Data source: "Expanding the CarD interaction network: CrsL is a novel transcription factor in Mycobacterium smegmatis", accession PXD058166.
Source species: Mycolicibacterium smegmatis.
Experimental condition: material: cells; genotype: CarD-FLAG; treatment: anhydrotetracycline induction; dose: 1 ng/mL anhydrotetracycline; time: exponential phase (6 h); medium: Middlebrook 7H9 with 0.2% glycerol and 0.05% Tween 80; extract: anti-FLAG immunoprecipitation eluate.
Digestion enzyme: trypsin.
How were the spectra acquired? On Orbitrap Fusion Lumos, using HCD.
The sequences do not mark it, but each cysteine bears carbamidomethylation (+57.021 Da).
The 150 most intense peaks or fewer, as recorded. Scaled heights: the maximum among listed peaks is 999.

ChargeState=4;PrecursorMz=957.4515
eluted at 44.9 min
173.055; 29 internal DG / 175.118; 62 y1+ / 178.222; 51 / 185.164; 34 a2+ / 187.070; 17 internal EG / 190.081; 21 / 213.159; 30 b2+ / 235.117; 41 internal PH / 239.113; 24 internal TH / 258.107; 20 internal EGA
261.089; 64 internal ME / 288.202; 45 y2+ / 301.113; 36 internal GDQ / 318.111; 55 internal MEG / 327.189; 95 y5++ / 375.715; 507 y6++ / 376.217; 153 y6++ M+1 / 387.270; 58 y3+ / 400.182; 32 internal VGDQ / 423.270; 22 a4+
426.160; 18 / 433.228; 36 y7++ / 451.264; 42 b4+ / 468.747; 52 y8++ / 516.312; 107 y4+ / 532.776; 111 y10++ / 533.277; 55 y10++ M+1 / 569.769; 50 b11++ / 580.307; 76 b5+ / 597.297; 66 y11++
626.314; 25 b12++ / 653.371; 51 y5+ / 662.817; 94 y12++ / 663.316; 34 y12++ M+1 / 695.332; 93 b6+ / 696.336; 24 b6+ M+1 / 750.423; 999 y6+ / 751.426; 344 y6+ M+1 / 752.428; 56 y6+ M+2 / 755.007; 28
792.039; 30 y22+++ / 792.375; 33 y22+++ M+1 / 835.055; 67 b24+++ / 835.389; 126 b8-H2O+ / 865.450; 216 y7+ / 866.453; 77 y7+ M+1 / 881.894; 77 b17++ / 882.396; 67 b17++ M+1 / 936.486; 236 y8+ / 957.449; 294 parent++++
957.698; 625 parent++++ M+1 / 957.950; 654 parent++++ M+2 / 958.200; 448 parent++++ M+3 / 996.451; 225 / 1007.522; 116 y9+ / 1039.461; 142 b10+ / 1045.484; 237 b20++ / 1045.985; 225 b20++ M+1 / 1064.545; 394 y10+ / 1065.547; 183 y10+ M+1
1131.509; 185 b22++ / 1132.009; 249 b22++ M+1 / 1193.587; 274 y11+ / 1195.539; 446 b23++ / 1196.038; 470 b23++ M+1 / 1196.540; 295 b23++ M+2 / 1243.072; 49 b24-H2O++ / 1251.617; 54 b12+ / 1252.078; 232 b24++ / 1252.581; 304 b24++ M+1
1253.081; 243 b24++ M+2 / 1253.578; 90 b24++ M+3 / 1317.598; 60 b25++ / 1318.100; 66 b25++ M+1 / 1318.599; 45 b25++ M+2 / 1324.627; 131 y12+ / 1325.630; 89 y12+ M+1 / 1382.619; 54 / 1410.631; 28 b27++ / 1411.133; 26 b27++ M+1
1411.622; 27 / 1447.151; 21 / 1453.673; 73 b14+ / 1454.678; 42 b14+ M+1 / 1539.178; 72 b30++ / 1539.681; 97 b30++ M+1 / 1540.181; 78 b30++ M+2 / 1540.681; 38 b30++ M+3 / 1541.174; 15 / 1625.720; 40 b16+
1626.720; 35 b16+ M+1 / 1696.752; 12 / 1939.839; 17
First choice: VITHEDGTEGVLSDGDHVEVGDQLMEGAADPHEVLR (confidence 99%)
Mods: none
Elemental formula: C160H252N46O61S
Calculated mass: 3825.7752 Da
Error: +0.4 ppm
Intensity explained: 96%
Cleavages seen: 25 of 35
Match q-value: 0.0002
Source protein: DNA-directed RNA polymerase subunit beta' (rpoC, A0QS66)
Position in protein: 1089-1124
Precursor neutral mass: 3825.777 Da